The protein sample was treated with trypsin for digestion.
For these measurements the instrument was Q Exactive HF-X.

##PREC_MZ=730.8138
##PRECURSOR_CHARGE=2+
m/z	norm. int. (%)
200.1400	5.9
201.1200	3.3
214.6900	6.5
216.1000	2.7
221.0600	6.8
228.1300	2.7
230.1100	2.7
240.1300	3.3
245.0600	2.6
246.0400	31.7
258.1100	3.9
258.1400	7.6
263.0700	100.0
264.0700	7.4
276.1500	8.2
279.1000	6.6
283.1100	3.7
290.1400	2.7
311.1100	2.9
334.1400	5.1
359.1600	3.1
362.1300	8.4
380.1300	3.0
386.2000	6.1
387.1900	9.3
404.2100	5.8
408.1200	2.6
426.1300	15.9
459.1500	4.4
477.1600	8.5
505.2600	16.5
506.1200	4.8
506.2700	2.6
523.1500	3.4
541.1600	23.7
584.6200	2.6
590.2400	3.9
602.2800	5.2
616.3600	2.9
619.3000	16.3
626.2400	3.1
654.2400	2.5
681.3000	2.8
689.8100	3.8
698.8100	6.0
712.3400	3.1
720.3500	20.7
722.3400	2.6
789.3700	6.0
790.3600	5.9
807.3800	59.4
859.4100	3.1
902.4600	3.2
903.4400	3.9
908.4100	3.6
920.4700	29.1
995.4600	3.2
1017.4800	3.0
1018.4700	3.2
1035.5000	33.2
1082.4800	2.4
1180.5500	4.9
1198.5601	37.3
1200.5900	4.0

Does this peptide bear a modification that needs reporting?
Yes, modified as follows: oxidation on M2.

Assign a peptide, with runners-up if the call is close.
DM[Oxidation]YDLSTNTQEK - very strong, 99%

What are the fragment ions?
y2 = 276.1500 | y3 = 404.2100 | y4 = 505.2600 | y5 = 619.3000 | y6 = 720.3500 | y7 = 807.3800 | y8 = 920.4700 | y9 = 1035.5000 | y10 = 1198.5601 | b2 = 263.0700 | b3 = 426.1300 | b4 = 541.1600 | b5 = 654.2400 | y2-H2O = 258.1400 | y3-H2O = 386.2000 | y3-NH3 = 387.1900 | y5-NH3 = 602.2800 | y7-H2O = 789.3700 | y7-NH3 = 790.3600 | y8-H2O = 902.4600 | y8-NH3 = 903.4400 | y9-H2O = 1017.4800 | y9-NH3 = 1018.4700 | y10-H2O = 1180.5500 | b2-H2O = 245.0600 | b3-H2O = 408.1200 | b4-CH4SO = 477.1600 | b4-H2O = 523.1500 | b5-CH4SO = 590.2400 | prec-CH4SO^2 = 698.8100 | QE internal = 258.1100

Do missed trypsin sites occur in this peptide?
No missed cleavages.